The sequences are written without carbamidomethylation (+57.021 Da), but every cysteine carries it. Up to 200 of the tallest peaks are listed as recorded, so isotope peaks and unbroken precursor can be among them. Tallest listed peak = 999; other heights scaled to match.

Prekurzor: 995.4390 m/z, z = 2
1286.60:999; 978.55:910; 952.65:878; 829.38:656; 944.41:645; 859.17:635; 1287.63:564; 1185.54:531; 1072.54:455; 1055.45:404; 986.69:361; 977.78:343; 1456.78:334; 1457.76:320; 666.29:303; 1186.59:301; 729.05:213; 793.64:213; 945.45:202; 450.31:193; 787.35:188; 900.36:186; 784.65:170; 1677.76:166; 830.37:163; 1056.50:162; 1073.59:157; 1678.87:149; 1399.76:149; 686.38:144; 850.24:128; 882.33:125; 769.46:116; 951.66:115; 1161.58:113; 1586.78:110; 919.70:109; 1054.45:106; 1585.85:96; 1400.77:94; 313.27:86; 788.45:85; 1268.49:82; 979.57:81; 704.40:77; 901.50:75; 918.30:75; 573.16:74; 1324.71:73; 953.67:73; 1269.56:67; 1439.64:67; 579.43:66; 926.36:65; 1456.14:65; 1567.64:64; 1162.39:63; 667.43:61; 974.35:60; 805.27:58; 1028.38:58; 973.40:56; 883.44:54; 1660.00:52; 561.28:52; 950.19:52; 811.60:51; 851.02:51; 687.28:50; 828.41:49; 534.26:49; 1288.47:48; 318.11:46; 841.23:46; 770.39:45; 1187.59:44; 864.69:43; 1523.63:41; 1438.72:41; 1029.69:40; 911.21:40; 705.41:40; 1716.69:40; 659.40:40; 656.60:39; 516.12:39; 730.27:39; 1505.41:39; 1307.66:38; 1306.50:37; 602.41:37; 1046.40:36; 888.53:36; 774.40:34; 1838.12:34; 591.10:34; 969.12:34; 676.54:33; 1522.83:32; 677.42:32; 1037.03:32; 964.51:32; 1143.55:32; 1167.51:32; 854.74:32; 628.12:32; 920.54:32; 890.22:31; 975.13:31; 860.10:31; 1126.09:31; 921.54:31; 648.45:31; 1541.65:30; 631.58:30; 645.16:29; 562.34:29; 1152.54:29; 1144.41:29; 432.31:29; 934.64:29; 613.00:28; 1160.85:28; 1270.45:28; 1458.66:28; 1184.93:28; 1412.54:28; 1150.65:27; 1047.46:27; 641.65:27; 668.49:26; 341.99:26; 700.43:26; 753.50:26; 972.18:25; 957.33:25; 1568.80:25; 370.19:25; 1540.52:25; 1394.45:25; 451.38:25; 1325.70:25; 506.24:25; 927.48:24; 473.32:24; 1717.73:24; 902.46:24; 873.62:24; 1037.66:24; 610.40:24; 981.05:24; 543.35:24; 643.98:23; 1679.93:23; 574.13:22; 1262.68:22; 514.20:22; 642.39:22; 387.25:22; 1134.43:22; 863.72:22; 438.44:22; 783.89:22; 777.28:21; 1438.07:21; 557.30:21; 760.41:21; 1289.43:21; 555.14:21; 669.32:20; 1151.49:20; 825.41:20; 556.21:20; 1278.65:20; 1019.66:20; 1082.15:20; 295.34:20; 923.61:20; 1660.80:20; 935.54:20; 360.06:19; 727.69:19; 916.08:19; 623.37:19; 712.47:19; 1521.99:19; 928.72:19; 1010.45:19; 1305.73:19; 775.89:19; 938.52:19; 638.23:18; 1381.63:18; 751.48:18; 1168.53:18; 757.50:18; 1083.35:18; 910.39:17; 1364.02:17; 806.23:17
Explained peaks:
y2 +CK(+6): 313.27
y3 +H: 450.31
y4 +E: 579.43
y5 +S: 666.29
y6 +Y: 829.38
y7 +D: 944.41
y8 +Q: 1072.54
y9 +L: 1185.54
y10 +T: 1286.60
y11 +L: 1399.76
y12 +G: 1456.78
y12(2+): 729.05
y13 +E: 1585.85
y13(2+): 793.64
y14 +M: 1716.69
y14(2+): 859.17
b4: 534.26
b6 +GL: 704.40
b10: 1161.58
b14: 1677.76
b15(2+) +C: 919.70
y4-H2O: 561.28
y7-H2O: 926.36
y8-H2O: 1054.45
y8-NH3: 1055.45
y9-H2O: 1167.51
y10-H2O: 1268.49
y11-H2O: 1381.63
y12-H2O: 1438.72
y12-NH3: 1439.64
b3-H2O: 387.25
b4-H2O: 516.12
b5-H2O: 573.16
b6-H2O: 686.38
b7-H2O: 787.35
b8-H2O: 900.36
b10-H2O: 1143.55
b11-H2O: 1306.50
b11-NH3: 1307.66
b13-NH3: 1523.63
a4: 506.24
prec-H2O(2+): 986.69
y3 iso1: 451.38
b5-H2O iso1: 574.13
y5 iso1: 667.43
b6-H2O iso1: 687.28
b6 iso1: 705.41
b7-H2O iso1: 788.45
y6 iso1: 830.37
b8-H2O iso1: 901.50
y7 iso1: 945.45
y8-NH3 iso1: 1056.50
y8 iso1: 1073.59
b10 iso1: 1162.39
y9 iso1: 1186.59
y10 iso1: 1287.63
y11 iso1: 1400.77
y12 iso1: 1457.76
y13 iso1: 1586.78
b14 iso1: 1678.87
y14 iso1: 1717.73
Peptide candidates:
#1 SWMEGLTLQDYSEHCK(+6) (0.99)
Modified residues: a heavy SILAC label on K16; Error: -3.5 ppm; Explained intensity: 61%; Backbone bonds with an ion: 14 of 15; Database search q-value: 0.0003

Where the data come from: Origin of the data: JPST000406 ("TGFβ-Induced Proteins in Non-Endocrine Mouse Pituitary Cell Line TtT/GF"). Sample origin: Mus musculus. Recorded for this sample: strain: TtT/GF; material: cultured cells; silac mix: vehicle (light) and SB431542 TGFβ receptor I inhibitor (heavy); fraction: fraction 4. Cleaved with trypsin. The data come from LTQ Orbitrap. Expect fragment mass errors of up to 0.5 m/z.